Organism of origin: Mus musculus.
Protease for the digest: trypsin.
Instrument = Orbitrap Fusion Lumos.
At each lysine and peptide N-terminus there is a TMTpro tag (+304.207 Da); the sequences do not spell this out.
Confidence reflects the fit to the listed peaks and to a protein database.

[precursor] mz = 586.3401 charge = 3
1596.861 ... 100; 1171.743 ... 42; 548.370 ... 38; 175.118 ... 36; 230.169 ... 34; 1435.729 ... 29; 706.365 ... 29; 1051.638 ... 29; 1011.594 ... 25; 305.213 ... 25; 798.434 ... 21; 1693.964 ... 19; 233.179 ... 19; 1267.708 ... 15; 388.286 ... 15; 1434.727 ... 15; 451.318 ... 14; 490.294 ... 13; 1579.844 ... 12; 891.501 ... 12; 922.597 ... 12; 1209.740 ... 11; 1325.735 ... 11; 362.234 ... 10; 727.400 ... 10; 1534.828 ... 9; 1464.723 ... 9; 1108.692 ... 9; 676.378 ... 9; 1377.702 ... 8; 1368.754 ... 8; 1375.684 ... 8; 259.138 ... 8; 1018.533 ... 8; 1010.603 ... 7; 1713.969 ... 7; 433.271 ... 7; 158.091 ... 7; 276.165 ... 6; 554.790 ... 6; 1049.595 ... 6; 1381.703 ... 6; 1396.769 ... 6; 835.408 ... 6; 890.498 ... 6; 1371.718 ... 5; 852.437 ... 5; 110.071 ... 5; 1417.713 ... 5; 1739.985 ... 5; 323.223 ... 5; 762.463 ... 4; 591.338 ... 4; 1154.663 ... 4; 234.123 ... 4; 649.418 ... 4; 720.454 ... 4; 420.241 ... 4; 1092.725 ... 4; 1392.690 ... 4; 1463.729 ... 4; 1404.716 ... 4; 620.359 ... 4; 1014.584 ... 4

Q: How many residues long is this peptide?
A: Peptide length = 11 residues.

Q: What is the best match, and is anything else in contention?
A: GAGTDEKTLTR (confidence 0.99)

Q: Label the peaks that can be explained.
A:
y1: 175.118
b5: 706.365
y6: 1051.638
whole tag: 305.213
b7: 1267.708
b3: 490.294
y5: 922.597
b1: 362.234
b8: 1368.754
y2-NH3: 259.138
b2: 433.271
y1-NH3: 158.091
y2: 276.165
b6: 835.408
b4: 591.338

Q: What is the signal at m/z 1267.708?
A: m/z 1267.708 = b7; the first 7 residues (GAGTDEK), charge 1+.

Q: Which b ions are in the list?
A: b1, b2, b3, b4, b5, b6, b7 and b8.

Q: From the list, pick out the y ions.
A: y1, y2, y5 and y6.

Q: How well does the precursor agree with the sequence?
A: The deviation from the calculated m/z of 586.3398 is +0.5 ppm.